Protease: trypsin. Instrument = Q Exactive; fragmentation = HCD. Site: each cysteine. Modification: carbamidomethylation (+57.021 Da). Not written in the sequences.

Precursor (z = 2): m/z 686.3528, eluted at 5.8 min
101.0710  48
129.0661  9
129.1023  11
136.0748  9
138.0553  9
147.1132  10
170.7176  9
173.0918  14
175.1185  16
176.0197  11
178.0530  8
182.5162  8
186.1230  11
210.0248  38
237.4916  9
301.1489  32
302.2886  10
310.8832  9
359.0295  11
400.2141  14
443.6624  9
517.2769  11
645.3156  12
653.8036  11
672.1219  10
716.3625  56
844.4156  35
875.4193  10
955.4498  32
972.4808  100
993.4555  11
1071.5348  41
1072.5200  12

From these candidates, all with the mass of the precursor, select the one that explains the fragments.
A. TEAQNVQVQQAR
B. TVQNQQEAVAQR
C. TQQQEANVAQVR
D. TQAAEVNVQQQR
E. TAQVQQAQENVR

Candidate E, TAQVQQAQENVR. The b and y ion matches total 1 for A, 1 for B, 1 for C, 3 for D and 9 for E.

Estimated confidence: 0.99
Fragment matches: y8 = 972.4808; y6 = 716.3625; imm Q = 101.0710; y9 = 1071.5348; y7 = 844.4156; b3 = 301.1489; y8-NH3 = 955.4498; y1 = 175.1185; b2 = 173.0918; b4 = 400.2141; y5 = 645.3156; y4 = 517.2769